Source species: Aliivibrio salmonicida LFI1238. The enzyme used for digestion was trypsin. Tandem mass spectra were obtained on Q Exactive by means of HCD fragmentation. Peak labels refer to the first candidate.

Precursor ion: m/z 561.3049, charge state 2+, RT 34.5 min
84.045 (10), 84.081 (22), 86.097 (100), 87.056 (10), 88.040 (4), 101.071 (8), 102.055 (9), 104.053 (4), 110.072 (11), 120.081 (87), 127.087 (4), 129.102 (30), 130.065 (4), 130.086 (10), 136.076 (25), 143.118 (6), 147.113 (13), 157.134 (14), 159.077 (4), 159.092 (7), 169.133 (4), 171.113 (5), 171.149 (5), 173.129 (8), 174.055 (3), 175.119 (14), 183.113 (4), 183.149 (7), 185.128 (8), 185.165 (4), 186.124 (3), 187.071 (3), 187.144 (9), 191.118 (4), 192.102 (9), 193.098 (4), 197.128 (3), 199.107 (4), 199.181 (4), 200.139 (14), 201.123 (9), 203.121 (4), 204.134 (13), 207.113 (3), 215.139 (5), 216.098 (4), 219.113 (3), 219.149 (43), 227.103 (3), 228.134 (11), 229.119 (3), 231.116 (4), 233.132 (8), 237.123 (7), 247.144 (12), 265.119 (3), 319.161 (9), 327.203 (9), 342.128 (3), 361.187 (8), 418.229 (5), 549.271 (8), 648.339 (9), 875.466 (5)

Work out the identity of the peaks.
immonium L/I	86.097
immonium F	120.081
a2	219.149
y1-H2O	129.102
immonium K-NH3	84.081
internal-NI-CO	200.139
y2	204.134
y1	147.113
b2	247.144
internal-NI	228.134
immonium N	87.056
y1-NH3	130.086
y6	648.339
internal-VNI	327.203
y3	319.161
b3	361.187
y5	549.271
y8	875.466
y4	418.229
internal-VM	231.116
internal-VM-CO	203.121
immonium M	104.053
immonium D	88.040
y2-H2O	186.124

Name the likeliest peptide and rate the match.
  FVNIVMVDGK	99%